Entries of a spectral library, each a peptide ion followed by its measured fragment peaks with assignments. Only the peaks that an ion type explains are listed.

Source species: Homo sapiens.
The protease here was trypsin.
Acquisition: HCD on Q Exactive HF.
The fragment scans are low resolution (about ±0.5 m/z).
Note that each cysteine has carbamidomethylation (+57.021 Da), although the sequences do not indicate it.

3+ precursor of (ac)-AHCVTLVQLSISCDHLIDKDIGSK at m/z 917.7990
147.2 194 y1
234.2 195 y2
251.2 999 b2
260.2 217 y5^2+
291.2 393 y3
383.1 467 a3
404.2 266 y4
411.2 721 b3
438.2 170 y8^2+
482.2 152 a4
510.2 371 b4
519.3 157 y5
593.3 587 b5-H2O
611.3 387 b5
647.4 203 y6
706.3 356 b6-H2O
724.3 261 b6
762.4 221 y7
823.4 323 b7
824.5 159 b7 isotope
875.5 280 y8
951.4 220 b8
1125.6 158 y10
Estimated confidence: firm

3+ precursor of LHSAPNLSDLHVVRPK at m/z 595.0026
129.1 226 y1-H2O
223.1 453 a2
244.3 201 y2
251.1 999 b2
338.1 225 b3
368.3 394 y6^2+
391.3 152 b4-H2O
400.3 253 y3
425.0 322 y7^2+
482.4 215 y8^2+
499.3 410 y4
500.2 162 y4 isotope
557.5 372 y15^3+
582.3 168 y10^2+
598.4 651 y5
599.4 205 y5 isotope
688.0 659 y12^2+
723.6 352 y13^2+
735.4 471 y6
736.5 184 y6 isotope
848.5 278 y7
849.5 139 y7 isotope
935.5 180 b9
963.6 262 y8
1050.6 416 y9
1051.5 196 y9 isotope
Estimated confidence: firm